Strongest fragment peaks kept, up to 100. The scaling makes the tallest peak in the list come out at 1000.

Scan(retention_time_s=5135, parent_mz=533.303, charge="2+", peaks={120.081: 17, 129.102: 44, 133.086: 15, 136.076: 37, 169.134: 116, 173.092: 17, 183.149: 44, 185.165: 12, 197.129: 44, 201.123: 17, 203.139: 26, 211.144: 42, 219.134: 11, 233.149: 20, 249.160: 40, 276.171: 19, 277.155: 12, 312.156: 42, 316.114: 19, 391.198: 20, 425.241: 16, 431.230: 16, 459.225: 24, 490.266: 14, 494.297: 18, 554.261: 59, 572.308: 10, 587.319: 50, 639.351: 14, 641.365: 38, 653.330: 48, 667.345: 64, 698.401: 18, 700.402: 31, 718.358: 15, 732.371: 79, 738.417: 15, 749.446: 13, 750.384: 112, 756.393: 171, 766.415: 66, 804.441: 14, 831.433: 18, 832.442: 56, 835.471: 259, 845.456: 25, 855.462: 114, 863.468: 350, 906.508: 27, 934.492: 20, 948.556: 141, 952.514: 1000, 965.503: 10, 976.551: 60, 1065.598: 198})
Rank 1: IPVDFKYIA
Match confidence: near certain
Molecular formula: C53H80N10O13; Theoretical neutral mass: 1064.5906 Da; Intensity explained: 83%; Cleavages seen: 8 of 8; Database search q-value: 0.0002; From protein: Pre-mRNA-processing factor 17 (CDC40, O60508); Protein's organism: Homo sapiens
Ion assignments: 120.081: immonium F | 136.076: immonium Y | 169.134: internal PV-CO | 183.149: a2 | 197.129: internal PV | 203.139: y2 | 211.144: b2 | 249.160: internal YI-CO | 276.171: internal FK | 277.155: internal YI | 312.156: internal PVD | 391.198: internal DFK | 425.241: b4 | 459.225: internal PVDF | 490.266: internal VDFK | 494.297: y4 | 554.261: internal DFKY | 572.308: b5 | 587.319: internal PVDFK | 641.365: y5 | 700.402: b6 | 750.384: internal PVDFKY | 756.393: y6 | 835.471: a7 | 845.456: b7-H2O | 855.462: y7 | 863.468: b7 | 948.556: a8 | 952.514: y8 | 976.551: b8 | 1065.598: parent

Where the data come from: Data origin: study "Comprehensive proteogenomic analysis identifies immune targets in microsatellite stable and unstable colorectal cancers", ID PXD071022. Species of origin: Homo sapiens. Keep in mind that nobody digested this sample with a protease before measuring it. The measurements were made on Orbitrap Ascend.